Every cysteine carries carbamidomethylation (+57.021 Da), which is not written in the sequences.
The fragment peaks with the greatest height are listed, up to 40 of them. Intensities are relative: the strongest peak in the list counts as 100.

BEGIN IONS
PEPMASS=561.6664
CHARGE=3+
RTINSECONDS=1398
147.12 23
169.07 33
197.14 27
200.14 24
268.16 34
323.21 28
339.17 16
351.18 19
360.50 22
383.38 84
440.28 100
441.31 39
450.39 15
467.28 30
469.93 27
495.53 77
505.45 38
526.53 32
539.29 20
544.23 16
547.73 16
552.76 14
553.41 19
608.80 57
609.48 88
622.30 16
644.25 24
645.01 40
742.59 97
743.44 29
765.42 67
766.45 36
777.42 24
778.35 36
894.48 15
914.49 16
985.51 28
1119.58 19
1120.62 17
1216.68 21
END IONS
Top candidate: KAPVAPPKEPEVPPVK, probability 0.99
Modifications: none; Elemental formula: C79H131N19O21; Calculated mass: 1681.9767 Da; Precursor error: +0.4 ppm; Bond coverage: 10 of 15; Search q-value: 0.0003; Order taken from the database: P3-A5, P7-K8, P13-V15
Fragment annotation: y1 147.12, y4 440.28, y5 539.29, y7 765.42, y7(2+) 383.38, y8 894.48, y10 1119.58, y11 1216.68, y11(2+) 608.80, y14(2+) 742.59, y14(3+) 495.53, y15(2+) 778.35, b2 200.14, b5 467.28, b10(3+) 339.17, b12(2+) 622.30, y4 M+1 441.31, y7 M+1 766.45, y10 M+1 1120.62

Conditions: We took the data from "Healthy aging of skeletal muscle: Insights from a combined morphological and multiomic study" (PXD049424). Taxonomy: Homo sapiens. The sample: material: skeletal muscle biopsy; clinical group: healthy (no neuromuscular disorder); extract: whole tissue protein lysate, tryptic digest. Peptides were generated by digestion with trypsin. Fragmentation was carried out by HCD, with Orbitrap Fusion Lumos as the instrument. Low-resolution MS/MS; allow 0.5 m/z on fragment masses.